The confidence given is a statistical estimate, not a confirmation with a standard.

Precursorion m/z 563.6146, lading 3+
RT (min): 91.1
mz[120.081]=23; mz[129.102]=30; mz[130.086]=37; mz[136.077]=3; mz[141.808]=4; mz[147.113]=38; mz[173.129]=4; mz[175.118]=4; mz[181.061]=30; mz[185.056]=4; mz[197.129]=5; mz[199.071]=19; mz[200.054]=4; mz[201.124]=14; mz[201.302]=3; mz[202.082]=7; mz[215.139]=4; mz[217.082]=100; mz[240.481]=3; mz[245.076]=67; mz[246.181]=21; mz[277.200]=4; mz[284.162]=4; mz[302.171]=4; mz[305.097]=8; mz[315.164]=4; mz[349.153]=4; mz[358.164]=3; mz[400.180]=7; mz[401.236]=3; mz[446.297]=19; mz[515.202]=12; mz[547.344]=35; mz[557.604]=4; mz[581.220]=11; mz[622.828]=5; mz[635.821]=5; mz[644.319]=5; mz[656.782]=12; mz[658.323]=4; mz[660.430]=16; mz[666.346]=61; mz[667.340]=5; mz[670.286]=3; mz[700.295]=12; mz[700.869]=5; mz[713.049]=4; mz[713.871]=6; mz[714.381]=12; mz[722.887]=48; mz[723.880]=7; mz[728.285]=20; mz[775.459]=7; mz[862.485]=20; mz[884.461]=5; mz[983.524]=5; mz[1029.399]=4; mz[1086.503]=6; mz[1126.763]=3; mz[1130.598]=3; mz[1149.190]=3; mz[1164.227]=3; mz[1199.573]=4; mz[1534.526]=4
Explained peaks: 147.113 is y1 +K, 246.181 is y2 +V, 446.297 is y4 +SL, 547.344 is y5 +T, 660.430 is y6 +L, 884.461 is y8 +SD[Cation:Na], 983.524 is y9 +V, 1130.598 is y10 +F, 622.828 is y11++ +N, 666.346 is y12++ +S, 722.887 is y13++ +I, 245.076 is b2 +DE, 358.164 is b3 +I, 1029.399 is b9, 129.102 is y1-H2O, 130.086 is y1-NH3, 215.139 is y4-NH3++, 713.871 is y13-H2O++, 714.381 is y13-NH3++, 217.082 is a2, 557.604 is p-H2O+++, 173.129 is internal-IS-CO, 201.124 is internal-IS, 202.082 is internal-SN, 284.162 is internal-LTS-H2O, 302.171 is internal-LTS, 315.164 is internal-ISN, 349.153 is internal-SNF, 401.236 is internal-TSLV, 120.081 is imm(F)
Top hit: DEISNFVSDLTSLVK plus a sodium ion in place of a proton (+21.982 Da), site not determined (high)
Protein's organism: Psylliodes chrysocephalus | Neutral mass: 1687.822 Da

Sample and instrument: Organism of origin: Psylliodes chrysocephalus. Recorded for this sample: material: whole body, adult females (pool of 4). Enzymatic digestion was performed using trypsin. The instrument was Q Exactive, and the fragmentation method was HCD.